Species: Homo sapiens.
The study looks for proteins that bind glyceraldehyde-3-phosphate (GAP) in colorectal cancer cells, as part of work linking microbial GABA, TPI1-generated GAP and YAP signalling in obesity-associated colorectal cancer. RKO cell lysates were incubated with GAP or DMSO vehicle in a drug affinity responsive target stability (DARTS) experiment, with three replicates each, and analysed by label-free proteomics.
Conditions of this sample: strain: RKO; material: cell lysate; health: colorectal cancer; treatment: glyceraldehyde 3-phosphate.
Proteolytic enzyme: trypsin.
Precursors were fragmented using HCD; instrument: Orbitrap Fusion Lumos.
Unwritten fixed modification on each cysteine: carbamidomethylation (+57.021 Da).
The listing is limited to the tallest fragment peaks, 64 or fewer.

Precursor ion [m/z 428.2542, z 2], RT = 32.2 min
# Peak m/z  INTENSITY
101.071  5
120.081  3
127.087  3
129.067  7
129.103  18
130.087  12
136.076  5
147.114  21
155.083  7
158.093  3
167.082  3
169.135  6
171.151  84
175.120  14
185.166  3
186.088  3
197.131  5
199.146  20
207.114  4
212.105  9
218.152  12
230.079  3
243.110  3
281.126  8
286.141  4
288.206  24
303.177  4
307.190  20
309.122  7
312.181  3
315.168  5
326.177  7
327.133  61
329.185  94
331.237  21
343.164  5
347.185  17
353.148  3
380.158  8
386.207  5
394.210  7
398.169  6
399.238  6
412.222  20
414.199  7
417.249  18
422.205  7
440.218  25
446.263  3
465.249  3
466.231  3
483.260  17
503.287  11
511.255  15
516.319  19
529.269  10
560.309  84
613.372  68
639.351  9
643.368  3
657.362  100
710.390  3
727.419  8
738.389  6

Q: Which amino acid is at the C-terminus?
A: Lysine, symbol K.

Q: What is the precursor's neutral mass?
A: 854.494 Da [(m/z − 1.00728) × 2].

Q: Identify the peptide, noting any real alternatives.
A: VVPGGDLAK (0.99)

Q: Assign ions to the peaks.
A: 127.087 (int(PG-CO)), 129.103 (y1-H2O), 130.087 (y1-NH3), 147.114 (y1), 155.083 (int(PG)), 169.135 (int(VP-CO)), 171.151 (a2), 197.131 (int(VP)), 199.146 (b2), 212.105 (int(PGG)), 218.152 (y2), 230.079 (int(GGD)), 286.141 (int(GDL)), 327.133 (int(PGGD)), 329.185 (y7++), 331.237 (y3), 343.164 (int(GGDL)), 440.218 (int(PGGDL)), 446.263 (y4), 503.287 (y5), 511.255 (int(PGGDLA)), 560.309 (y6), 639.351 (y7-H2O), 657.362 (y7)

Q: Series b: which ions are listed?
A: b2.